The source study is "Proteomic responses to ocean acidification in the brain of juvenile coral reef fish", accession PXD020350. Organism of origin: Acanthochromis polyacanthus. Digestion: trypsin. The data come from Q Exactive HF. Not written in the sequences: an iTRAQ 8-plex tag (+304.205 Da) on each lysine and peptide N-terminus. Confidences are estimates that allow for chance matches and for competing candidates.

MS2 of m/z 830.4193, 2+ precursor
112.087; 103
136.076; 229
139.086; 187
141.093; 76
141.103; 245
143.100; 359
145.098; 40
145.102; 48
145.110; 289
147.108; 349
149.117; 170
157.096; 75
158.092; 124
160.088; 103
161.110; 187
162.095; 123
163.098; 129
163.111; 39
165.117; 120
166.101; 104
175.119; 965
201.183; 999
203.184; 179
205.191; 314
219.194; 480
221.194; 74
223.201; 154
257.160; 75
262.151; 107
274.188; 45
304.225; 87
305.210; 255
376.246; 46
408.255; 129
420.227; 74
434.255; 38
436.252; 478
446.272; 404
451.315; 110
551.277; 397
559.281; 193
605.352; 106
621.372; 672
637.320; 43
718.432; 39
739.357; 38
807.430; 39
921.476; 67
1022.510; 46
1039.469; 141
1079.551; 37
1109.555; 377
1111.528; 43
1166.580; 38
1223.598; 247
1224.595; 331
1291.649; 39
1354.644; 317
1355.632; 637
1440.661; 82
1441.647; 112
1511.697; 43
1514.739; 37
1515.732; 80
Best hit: MDSTNADALYVR (0.99)
Formula: C63[13C]7H114N19[15N]O24S | Monoisotopic mass: 1658.8241 Da | Share of listed intensity explained: 39% | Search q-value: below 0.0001
Fragment assignments:
112.087; 103 = immonium R-NH3
136.076; 229 = immonium Y
139.086; 187 = unassigned
141.093; 76 = unassigned
141.103; 245 = unassigned
143.100; 359 = unassigned
145.098; 40 = unassigned
145.102; 48 = unassigned
145.110; 289 = unassigned
147.108; 349 = unassigned
149.117; 170 = unassigned
157.096; 75 = unassigned
158.092; 124 = y1-NH3+
160.088; 103 = unassigned
161.110; 187 = unassigned
162.095; 123 = unassigned
163.098; 129 = unassigned
163.111; 39 = unassigned
165.117; 120 = unassigned
166.101; 104 = unassigned
175.119; 965 = y1+
201.183; 999 = unassigned
203.184; 179 = unassigned
205.191; 314 = unassigned
219.194; 480 = unassigned
221.194; 74 = unassigned
223.201; 154 = unassigned
257.160; 75 = y2-NH3+
262.151; 107 = unassigned
274.188; 45 = y2+
304.225; 87 = unassigned
305.210; 255 = cleaved tag
376.246; 46 = unassigned
408.255; 129 = a1+
420.227; 74 = y3-NH3+
434.255; 38 = unassigned
436.252; 478 = b1+
446.272; 404 = unassigned
451.315; 110 = unassigned
551.277; 397 = b2+
559.281; 193 = unassigned
605.352; 106 = unassigned
621.372; 672 = y5+
637.320; 43 = unassigned
718.432; 39 = unassigned
739.357; 38 = b4+
807.430; 39 = y7+
921.476; 67 = y8+
1022.510; 46 = y9+
1039.469; 141 = b7+
1079.551; 37 = unassigned
1109.555; 377 = y10+
1111.528; 43 = unassigned
1166.580; 38 = unassigned
1223.598; 247 = b9+
1224.595; 331 = y11+
1291.649; 39 = unassigned
1354.644; 317 = unassigned
1355.632; 637 = unassigned
1440.661; 82 = unassigned
1441.647; 112 = unassigned
1511.697; 43 = unassigned
1514.739; 37 = unassigned
1515.732; 80 = unassigned